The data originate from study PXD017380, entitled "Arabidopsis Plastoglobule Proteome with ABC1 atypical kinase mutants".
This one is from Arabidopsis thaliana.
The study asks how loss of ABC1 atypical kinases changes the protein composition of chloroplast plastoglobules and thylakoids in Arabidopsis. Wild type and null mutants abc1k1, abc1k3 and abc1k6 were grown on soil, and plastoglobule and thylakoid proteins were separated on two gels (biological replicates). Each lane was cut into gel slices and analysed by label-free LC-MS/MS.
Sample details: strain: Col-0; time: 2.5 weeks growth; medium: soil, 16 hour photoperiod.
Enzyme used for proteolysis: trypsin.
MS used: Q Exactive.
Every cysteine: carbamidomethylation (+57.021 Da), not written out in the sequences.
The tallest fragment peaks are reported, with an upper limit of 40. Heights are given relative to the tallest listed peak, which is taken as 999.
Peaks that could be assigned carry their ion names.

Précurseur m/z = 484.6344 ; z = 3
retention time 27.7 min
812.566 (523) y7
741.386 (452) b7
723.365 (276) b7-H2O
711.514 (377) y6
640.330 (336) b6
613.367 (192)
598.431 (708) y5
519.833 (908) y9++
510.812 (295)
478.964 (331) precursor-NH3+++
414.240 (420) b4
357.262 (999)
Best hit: KVDAPETLLKPIK - 90%
Monoisotopic mass: 1450.8759 Da
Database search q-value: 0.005
Cleavage: one end was not made by the enzyme